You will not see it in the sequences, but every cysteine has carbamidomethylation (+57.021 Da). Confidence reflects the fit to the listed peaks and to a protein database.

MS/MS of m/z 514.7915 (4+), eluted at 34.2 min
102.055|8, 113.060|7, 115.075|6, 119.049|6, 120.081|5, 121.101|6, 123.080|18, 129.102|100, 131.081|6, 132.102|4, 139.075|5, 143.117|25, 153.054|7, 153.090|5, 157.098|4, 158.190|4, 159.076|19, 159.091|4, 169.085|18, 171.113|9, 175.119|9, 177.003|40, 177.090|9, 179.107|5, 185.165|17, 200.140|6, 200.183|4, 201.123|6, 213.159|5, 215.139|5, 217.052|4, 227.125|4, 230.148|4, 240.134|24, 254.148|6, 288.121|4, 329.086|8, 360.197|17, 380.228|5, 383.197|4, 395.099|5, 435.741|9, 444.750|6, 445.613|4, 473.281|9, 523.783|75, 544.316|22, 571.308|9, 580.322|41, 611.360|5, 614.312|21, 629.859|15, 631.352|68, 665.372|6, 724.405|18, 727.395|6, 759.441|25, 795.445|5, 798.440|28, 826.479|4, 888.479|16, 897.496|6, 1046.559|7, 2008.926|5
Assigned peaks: immonium E (102.055) | internal-SA-CO (131.081) | internal-AV-CO (143.117) | internal-SA (159.076) | internal-AV (171.113) | y1 (175.119) | internal-VL-CO (185.165) | a2 (200.140) | internal-LS (201.123) | internal-VL (213.159) | y3 (360.197) | y7^2 (380.228) | y8-H2O^2 (435.741) | y8^2 (444.750) | y4 (473.281) | y10^2 (523.783) | y5 (544.316) | y11^2 (580.322) | b5 (614.312) | y12^2 (629.859) | y6 (631.352) | y13^2 (665.372) | b6 (727.395) | y7 (759.441) | b7 (798.440) | y8 (888.479) | b8 (897.496) | y10 (1046.559)
Candidate: NLKEEIAVLSAEKSALQGR 0.99
Elemental formula: C88H154N26O30 | Precursor mass error: +2.2 ppm | Cleavages seen: 12 of 18 | From protein: Mitochondria-eating protein (SPATA18, Q8TC71) | Protein positions: 235-253 | Protein's organism: Homo sapiens

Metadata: Sampled organism(s): Homo sapiens. Experimental condition: material: ejaculated spermatozoa. For digestion, trypsin was used. Fragmentation type: HCD.